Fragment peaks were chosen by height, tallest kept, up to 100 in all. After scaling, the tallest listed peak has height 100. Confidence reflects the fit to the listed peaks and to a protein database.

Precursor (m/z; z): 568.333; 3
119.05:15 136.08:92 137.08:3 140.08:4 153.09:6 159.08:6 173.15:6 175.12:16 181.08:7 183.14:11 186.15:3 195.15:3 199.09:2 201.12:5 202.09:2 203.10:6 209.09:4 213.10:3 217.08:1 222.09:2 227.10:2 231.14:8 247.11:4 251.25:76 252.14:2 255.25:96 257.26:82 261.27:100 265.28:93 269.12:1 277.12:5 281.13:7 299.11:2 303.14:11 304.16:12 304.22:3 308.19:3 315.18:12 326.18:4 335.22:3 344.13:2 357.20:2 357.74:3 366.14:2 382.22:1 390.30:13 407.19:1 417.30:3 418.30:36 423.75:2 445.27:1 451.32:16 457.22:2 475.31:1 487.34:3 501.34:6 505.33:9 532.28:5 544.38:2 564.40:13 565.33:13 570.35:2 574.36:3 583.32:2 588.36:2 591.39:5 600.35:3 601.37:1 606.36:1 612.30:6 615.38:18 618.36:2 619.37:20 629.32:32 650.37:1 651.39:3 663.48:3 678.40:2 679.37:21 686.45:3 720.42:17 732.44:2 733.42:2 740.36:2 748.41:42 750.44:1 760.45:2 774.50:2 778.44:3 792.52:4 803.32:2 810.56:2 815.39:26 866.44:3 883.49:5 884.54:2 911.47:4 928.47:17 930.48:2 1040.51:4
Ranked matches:
  [TMTpro]-LSNEYEVIK[TMTpro] (99%)
Modifications: a TMTpro tag on the N-terminus and a TMTpro tag on K9; Molecular formula: C65[13C]14H129N13[15N]4O23; Explained intensity: 25%; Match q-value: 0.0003; Neutral mass: 1701.977 Da; Stretches of unproven order: none
Ion assignments: y1+ (451.32), y2+ (564.40), y3+ (663.48), y4+ (792.52), b1+ (418.30), b2+ (505.33), b3+ (619.37), b4+ (748.41), b5+ (911.47), b6+ (1040.51), y4-H2O+ (774.50), a1+ (390.30), a4+ (720.42), a5+ (883.49), immonium Y (136.08)
Likely co-fragmented peptide: [TMTpro]-IM[Oxidation]NVIGEPIDER (3+, m/z 569.31): y1+ (175.12), y2+ (304.16), b2+ (565.33), y5+ (629.32), b3+ (679.37), y7+ (815.39), y8+ (928.47)

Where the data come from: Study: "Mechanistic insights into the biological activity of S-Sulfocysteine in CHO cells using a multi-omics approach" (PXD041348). The sample was taken from Cricetulus griseus. Proteolytic enzyme: trypsin. Measurements were performed with timsTOF Pro as the instrument.